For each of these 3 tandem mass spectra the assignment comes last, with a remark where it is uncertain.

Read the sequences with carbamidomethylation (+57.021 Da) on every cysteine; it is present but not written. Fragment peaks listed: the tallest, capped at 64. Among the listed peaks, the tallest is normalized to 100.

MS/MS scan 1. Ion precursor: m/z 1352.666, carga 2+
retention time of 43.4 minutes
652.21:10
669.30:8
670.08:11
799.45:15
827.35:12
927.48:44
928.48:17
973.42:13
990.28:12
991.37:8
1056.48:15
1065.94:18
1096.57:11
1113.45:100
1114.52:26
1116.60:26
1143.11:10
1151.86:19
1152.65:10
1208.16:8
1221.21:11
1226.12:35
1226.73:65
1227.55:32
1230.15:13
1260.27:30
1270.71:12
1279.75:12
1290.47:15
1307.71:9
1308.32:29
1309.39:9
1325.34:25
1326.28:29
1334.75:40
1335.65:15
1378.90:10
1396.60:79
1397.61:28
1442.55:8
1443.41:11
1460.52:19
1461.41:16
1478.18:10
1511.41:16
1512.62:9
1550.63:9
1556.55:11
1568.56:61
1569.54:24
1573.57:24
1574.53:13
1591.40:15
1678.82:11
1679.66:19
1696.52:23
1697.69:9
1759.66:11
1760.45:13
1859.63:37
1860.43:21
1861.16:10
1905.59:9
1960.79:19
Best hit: ANSEATLGTYQGDAVLGEGASESLHVK
Probability: 70%
Competing matches: ANSEATLGTYKGDAVLGEGASESLHVK (confidence 15%)
Identified fragments (top candidate): 799.45 (y7+) | 927.48 (y9+) | 1056.48 (y10+) | 1113.45 (y11+) | 1226.73 (y12+) | 1325.34 (y13+) | 1396.60 (y14+) | 1511.41 (y15+) | 1568.56 (y16+) | 1696.52 (y17+) | 1859.63 (y18+) | 1960.79 (y19+) | 1065.94 (y21++) | 1116.60 (y22++) | 1151.86 (y23++) | 1260.27 (y25++) | 1308.32 (b13+) | 1591.40 (b16+) | 1905.59 (b20+) | 1550.63 (y16-H2O+) | 1679.66 (y17-NH3+) | 669.30 (b7-H2O+) | 670.08 (b7-NH3+) | 827.35 (b9-H2O+) | 990.28 (b10-H2O+) | 1290.47 (b13-H2O+) | 1460.52 (b15-H2O+) | 1573.57 (b16-H2O+) | 1759.66 (b18-H2O+) | 928.48 (y9+ iso1) | 1114.52 (y11+ iso1) | 1227.55 (y12+ iso1) | 1309.39 (b13+ iso1) | 1397.61 (y14+ iso1) | 1461.41 (b15-H2O+ iso1) | 1569.54 (y16+ iso1) | 1697.69 (y17+ iso1) | 1860.43 (y18+ iso1)

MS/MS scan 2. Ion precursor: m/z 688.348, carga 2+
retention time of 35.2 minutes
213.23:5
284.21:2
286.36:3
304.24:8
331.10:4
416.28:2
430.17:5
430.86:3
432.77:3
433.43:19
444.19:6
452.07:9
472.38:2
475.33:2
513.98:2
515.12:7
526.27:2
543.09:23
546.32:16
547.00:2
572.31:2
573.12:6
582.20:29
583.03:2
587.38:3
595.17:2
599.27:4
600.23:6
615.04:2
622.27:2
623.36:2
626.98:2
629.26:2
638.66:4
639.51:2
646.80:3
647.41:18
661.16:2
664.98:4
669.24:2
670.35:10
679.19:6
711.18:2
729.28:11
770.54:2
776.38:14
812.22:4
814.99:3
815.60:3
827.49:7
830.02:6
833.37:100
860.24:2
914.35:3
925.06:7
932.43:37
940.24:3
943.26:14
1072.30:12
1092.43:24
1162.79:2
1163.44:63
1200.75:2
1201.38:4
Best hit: VIACVGETLEQ[+0.9840]R
Probability: 99%
Identified fragments: 304.24 (y2+) | 433.43 (y3+) | 546.32 (y4+) | 647.41 (y5+) | 776.38 (y6+) | 833.37 (y7+) | 932.43 (y8+) | 1092.43 (y9+) | 1163.44 (y10+) | 213.23 (b2+) | 284.21 (b3+) | 444.19 (b4+) | 543.09 (b5+) | 600.23 (b6+) | 729.28 (b7+) | 943.26 (b9+) | 1072.30 (b10+) | 1201.38 (b11+) | 629.26 (y5-H2O+) | 914.35 (y8-H2O+) | 711.18 (b7-H2O+) | 812.22 (b8-H2O+) | 515.12 (a5+) | 572.31 (a6+) | 582.20 (b6-H2O+ or y10++)

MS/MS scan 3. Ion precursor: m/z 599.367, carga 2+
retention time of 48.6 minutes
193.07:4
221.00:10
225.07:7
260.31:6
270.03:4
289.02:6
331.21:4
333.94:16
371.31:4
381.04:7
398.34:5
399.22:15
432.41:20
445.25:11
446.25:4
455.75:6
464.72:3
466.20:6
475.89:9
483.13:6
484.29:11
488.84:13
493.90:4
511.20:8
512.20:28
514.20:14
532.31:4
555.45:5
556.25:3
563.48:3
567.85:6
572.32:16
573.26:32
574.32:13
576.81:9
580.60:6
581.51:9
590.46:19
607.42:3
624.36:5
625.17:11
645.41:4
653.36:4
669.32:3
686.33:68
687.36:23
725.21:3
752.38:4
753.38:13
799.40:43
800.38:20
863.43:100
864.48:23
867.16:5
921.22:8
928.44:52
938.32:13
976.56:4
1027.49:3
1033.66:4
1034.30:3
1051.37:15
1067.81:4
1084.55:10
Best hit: IGVQ[+0.9840]IIQNALK
Probability: 85%
Competing matches: IGVQIIQ[+0.9840]NALK (confidence 10%)
Identified fragments (top candidate): 331.21 (y3+) | 445.25 (y4+) | 573.26 (y5+) | 686.33 (y6+) | 799.40 (y7+) | 928.44 (y8+) | 464.72 (y8++) | 1027.49 (y9+) | 514.20 (y9++) | 1084.55 (y10+) | 270.03 (b3+) | 399.22 (b4+) | 512.20 (b5+) | 625.17 (b6+) | 753.38 (b7+) | 938.32 (b9+) | 669.32 (y6-NH3+) | 381.04 (b4-H2O+) | 607.42 (b6-H2O+) | 1033.66 (b10-H2O+) | 590.46 (p-H2O++) | 446.25 (y4+ iso1) | 574.32 (y5+ iso1) | 687.36 (y6+ iso1) | 800.38 (y7+ iso1)

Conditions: Sample organism: Oryza sativa. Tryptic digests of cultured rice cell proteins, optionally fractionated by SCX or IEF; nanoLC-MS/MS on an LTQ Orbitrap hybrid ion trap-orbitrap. Sample conditions: material: undifferentiated cultured cells; extract: tryptic digest; fraction: SCX flow-through. Proteins were proteolysed with trypsin. MS2 spectra: CID, acquired on LTQ Orbitrap. Fragment m/z values are accurate only to about 0.5.